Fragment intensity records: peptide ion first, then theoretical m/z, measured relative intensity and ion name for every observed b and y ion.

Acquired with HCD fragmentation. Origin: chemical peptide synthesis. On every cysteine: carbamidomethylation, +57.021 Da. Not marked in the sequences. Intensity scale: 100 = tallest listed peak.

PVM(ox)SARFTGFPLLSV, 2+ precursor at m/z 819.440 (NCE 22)
197.128 3 b2
205.118 7 y2
318.202 9 y3
344.164 4 b3
502.233 1 b5
528.339 49 y5
555.774 7 b10++
604.300 17 b11++
658.334 2 b6
660.842 82 b12++
675.408 3 y6
717.384 100 b13++
732.429 3 y7
760.900 45 b14++
805.403 2 b7
906.450 5 b8
963.472 2 b9
1110.540 33 b10
1294.715 1 y12
1320.677 6 b12
1433.761 2 b13
1441.751 1 y13

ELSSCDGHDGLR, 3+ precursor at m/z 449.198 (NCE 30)
175.119 24 y1
243.134 10 b2
288.203 2 y2
299.159 9 y5++
327.670 22 y6++
345.224 29 y3
385.183 29 y7++
460.251 30 y4
465.198 90 y8++
508.714 81 y9++
552.230 100 y10++
597.310 15 y5
654.332 35 y6
769.359 34 y7
929.389 11 y8

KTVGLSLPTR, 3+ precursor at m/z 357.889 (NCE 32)
175.119 28 y1
187.113 17 y3++
230.150 2 b2
276.167 19 y2
373.219 100 y3
386.240 9 b4
486.303 6 y4
499.324 8 b5
573.336 7 y5
586.356 9 b6

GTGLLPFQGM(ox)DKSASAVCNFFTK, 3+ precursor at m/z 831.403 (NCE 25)
159.076 1 b2
329.182 12 b4
442.266 18 b5
816.371 4 y6
839.882 3 y15++
903.911 2 y16++
915.439 3 y7
977.445 2 y17++
986.476 1 y8
1025.972 100 y18++
1073.508 4 y9
1082.514 21 y19++
1144.546 1 y10
1167.567 3 y21++
1231.578 1 y11

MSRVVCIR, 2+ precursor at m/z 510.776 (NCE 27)
175.119 100 y1
219.080 13 b2
288.203 13 y2
367.178 22 b6++
375.181 24 b3
401.739 10 y6++
445.255 14 y7++
448.234 28 y3
547.302 38 y4
573.318 27 b5
646.370 60 y5
733.348 35 b6
846.432 64 b7

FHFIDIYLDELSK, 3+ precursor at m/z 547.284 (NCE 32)
147.113 8 y1
234.145 32 y2
285.135 45 b2
330.661 3 b5++
347.229 16 y3
352.695 3 y6++
432.203 31 b3
434.227 5 y7++
476.271 23 y4
545.287 8 b4
591.298 89 y5
660.314 84 b5
704.383 100 y6
773.398 70 b6
867.446 36 y7
936.461 22 b7

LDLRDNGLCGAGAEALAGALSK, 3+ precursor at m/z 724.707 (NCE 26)
147.113 5 y1
229.118 3 b2
234.145 15 y2
347.229 13 y3
392.701 2 b7++
418.266 9 y4
430.248 2 y9++
449.243 5 b8++
475.287 45 y5
529.258 6 b9++
546.325 58 y6
557.769 18 b10++
593.288 18 b11++
621.798 24 b12++
638.322 21 y14++
657.317 14 b13++
659.409 51 y7
721.838 24 b14++
727.373 5 b6
730.446 76 y8
757.357 22 b15++
784.395 24 b7
813.899 2 b16++
849.417 2 b17++
859.488 76 y9
877.928 4 b18++
897.479 59 b8
930.525 37 y10
972.502 6 y20++
987.547 100 y11
1030.016 2 y21++
1057.510 23 b9
1058.584 16 y12
1114.531 13 b10
1115.605 37 y13
1185.568 21 b11
1242.590 11 b12
1275.636 20 y14
1313.627 6 b13

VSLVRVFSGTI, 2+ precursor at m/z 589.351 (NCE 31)
187.108 10 b2
300.192 26 b3
390.224 1 y7++
399.260 24 b4
779.441 100 y7
878.509 32 y8
991.594 9 y9
1078.625 7 y10

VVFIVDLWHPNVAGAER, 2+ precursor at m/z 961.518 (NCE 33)
175.119 8 y1
199.144 28 b2
304.162 1 y2
346.213 52 b3
432.220 6 y4
459.297 21 b4
475.744 6 y9++
503.257 8 y5
558.365 5 b5
568.783 2 y10++
602.326 3 y6
625.325 5 y11++
673.392 15 b6
682.839 6 y12++
716.369 4 y7
732.373 6 y13++
774.422 2 b14++
786.476 8 b7
788.915 4 y14++
813.421 100 y8
862.449 10 y15++
911.984 2 y16++
950.480 52 y9
972.555 5 b8
1109.614 5 b9
1136.560 31 y10
1249.644 12 y11
1364.671 20 y12
1463.739 15 y13
1576.823 3 y14
1723.891 2 y15

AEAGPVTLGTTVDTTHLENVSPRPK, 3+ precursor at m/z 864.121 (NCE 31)
147.113 2 y1
201.087 45 b2
244.166 4 y2
272.124 8 b3
329.146 7 b4
399.235 5 y7++
400.267 3 y3
497.319 16 y4
525.267 8 b6
584.352 27 y5
588.828 5 y10++
626.314 4 b7
639.352 4 y11++
683.420 14 y6
689.875 9 y12++
739.398 3 b8
747.389 9 y13++
796.923 7 y14++
797.463 21 y7
832.928 2 b17++
847.447 12 y15++
897.971 16 y16++
926.505 100 y8
983.024 33 y18++
1033.547 51 y19++
1039.589 16 y9
1083.082 5 y20++
1131.608 13 y21++
1160.119 9 y22++
1176.648 16 y10
1195.637 9 y23++
1277.696 6 y11
1313.658 3 b14
1378.744 9 y12
1493.771 11 y13
1592.839 5 y14
1851.956 3 y17

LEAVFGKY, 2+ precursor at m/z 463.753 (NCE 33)
182.081 20 y1
243.134 100 b2
310.176 39 y2
314.171 33 b3
367.198 50 y3
514.266 70 y4
613.334 17 y5
684.372 60 y6
813.414 27 y7